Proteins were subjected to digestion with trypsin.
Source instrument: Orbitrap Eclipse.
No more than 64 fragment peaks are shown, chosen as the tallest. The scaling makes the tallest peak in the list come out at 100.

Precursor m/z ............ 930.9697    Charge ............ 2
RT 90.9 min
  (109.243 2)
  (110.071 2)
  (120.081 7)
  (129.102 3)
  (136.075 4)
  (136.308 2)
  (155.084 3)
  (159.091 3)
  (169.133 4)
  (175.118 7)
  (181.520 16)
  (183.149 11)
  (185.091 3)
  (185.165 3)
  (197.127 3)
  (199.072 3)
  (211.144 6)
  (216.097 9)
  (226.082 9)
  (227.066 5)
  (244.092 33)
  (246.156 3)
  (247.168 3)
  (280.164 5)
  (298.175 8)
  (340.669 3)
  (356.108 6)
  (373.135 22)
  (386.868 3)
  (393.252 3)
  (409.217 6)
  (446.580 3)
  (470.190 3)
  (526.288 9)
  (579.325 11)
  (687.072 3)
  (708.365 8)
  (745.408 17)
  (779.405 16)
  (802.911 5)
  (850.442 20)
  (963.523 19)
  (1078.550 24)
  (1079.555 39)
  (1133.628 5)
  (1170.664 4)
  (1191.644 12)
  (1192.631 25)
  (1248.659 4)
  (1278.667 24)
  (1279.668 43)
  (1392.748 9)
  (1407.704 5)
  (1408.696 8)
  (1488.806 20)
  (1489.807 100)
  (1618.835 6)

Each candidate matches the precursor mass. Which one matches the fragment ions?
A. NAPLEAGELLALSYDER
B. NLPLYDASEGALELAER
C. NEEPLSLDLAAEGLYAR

NEEPLSLDLAAEGLYAR, choice C.

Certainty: firm, 99%
Annotated peaks: Y immonium = 136.08 | y1 = 175.12 | internal PL-CO = 183.15 | internal PL = 211.14 | a2 = 216.10 | b2-H2O = 226.08 | b2-NH3 = 227.07 | b2 = 244.09 | y2 = 246.16 | internal PLS-H2O = 280.16 | internal PLS = 298.18 | b3-NH3 = 356.11 | b3 = 373.14 | y3 = 409.22 | b4 = 470.19 | internal PLSLD = 526.29 | y5 = 579.33 | y6 = 708.37 | y7 = 779.41 | y8 = 850.44 | y9 = 963.52 | y10 = 1078.55 | y11 = 1191.64 | y12 = 1278.67 | y14 = 1488.81